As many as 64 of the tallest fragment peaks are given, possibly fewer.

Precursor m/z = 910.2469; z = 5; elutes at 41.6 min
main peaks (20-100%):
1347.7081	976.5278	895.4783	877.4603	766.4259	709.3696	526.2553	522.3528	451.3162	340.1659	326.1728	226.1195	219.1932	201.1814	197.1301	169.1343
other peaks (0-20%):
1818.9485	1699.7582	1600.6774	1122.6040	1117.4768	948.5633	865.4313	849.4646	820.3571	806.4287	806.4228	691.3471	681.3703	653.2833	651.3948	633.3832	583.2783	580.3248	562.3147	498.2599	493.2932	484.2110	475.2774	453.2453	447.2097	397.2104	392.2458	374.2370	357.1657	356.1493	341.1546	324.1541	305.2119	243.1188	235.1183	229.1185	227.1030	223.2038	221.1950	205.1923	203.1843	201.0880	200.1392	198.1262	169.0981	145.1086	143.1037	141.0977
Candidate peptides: {"(+304.21)-STSEPAVPPEEAEPHTEPEEQVPVEAEPQNIEDEAK(+304.21)": 0.90}
Monoisotopic mass: 4546.1972 Da | Share of listed intensity explained: 71% | Backbone bonds with an ion: 14 of 35 | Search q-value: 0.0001 | Source protein: Aspartyl/asparaginyl beta-hydroxylase (ASPH, Q12797) | Location: 113-148 | Species: Homo sapiens | Precursor neutral mass: 4546.198 Da
Ion assignments: y1 = 451.3162; y2 = 522.3528; y3 = 651.3948; y4 = 766.4259; y5 = 895.4783; y7 = 1122.6040; y9 = 1347.7081; b1 = 392.2458; b2 = 493.2932; b3 = 580.3248; b4 = 709.3696; b5 = 806.4228; b6 = 877.4603; b7 = 976.5278; y3-18 = 633.3832; b2-18 = 475.2774; b3-18 = 562.3147; a4 = 681.3703; a6 = 849.4646; internal PA = 169.0981; internal VP-28 = 169.1343; internal VP = 197.1301; internal PQ-28 = 198.1262; internal EA = 201.0880; internal PQ = 226.1195; internal EP = 227.1030; internal VE = 229.1185; internal PH = 235.1183; internal PPE = 324.1541; internal PVE = 326.1728; internal EPAV = 397.2104; internal PQNI = 453.2453; internal PVEAE = 526.2553; internal PPEEAE = 653.2833; whole tag = 305.2119

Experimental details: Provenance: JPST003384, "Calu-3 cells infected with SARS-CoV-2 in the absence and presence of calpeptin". Source species: Homo sapiens. Experimental condition: strain: Calu-3; material: cells. Peptides were generated by digestion with trypsin. Data acquired on TripleTOF 5600.